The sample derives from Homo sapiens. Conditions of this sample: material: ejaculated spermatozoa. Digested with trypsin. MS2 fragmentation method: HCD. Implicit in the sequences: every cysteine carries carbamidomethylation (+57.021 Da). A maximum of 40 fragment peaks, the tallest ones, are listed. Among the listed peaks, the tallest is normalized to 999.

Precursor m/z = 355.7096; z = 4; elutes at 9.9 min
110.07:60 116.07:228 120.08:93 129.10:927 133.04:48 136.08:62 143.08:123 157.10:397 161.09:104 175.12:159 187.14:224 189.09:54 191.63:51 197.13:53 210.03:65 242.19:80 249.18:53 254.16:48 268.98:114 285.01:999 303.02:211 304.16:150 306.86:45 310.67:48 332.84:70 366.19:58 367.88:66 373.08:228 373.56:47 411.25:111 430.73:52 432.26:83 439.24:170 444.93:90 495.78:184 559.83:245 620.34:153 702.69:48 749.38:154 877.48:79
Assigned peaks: 161.09 a2 | 175.12 y1 | 189.09 b2 | 304.16 y2 | 310.67 y5++ | 366.19 y6-H2O++ | 373.56 y9+++ | 411.25 y10+++ | 430.73 y7-NH3++ | 432.26 y3 | 439.24 y7++ | 444.93 y11+++ | 495.78 y8++ | 559.83 y9++ | 620.34 y5 | 749.38 y6 | 877.48 y7
Candidate: STLKIKESTKER
Match probability: 99%
Modified residues: none
Chemical formula: C60H110N18O21
Theoretical neutral mass: 1418.8093 Da
Mass error: +0.0 ppm
Explained intensity: 31%
Source protein: A-kinase anchor protein 3 (AKAP3, O75969)